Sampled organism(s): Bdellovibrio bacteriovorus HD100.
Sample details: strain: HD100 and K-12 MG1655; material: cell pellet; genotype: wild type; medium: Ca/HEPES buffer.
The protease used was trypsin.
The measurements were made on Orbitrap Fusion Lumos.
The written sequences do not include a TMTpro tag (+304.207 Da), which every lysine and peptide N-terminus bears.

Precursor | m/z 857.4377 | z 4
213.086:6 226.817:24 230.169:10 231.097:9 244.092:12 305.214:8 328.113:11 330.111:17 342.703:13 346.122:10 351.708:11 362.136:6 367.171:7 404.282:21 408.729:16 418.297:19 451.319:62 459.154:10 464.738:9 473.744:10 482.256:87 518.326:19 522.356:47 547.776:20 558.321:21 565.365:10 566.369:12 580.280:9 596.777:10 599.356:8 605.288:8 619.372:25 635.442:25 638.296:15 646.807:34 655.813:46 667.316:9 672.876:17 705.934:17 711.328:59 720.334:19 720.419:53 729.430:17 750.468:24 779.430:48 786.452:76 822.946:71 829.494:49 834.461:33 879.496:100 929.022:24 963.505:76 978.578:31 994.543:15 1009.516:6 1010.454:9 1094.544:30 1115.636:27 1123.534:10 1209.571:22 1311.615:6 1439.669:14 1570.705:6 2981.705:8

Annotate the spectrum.
ion	m/z
internal TE-H2O	213.086
internal TE	231.097
internal NE	244.092
tag ion	305.214
internal DTE-H2O	328.113
internal DTE	346.122
internal TEM	362.136
internal TQH	367.171
b1	404.282
y1	451.319
b2	518.326
y2	522.356
y7(2+)	558.321
b3	619.372
y3	635.442
y9(2+)	672.876
b4	720.419
y4	750.468
y12(2+)	779.430
y13(2+)	822.946
b5	834.461
y15(2+)	929.022
b6	963.505
y6	978.578
y16(2+)	994.543
b7	1094.544
y7	1115.636
b8	1209.571
b10	1439.669
b11	1570.705

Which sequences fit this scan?
VNTTNEMDTEMVISGGVTQHVEDLAK
Estimated probability: 99%
Competing matches: none close

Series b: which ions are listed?
b1, b2, b3, b4, b5, b6, b7, b8, b10 and b11.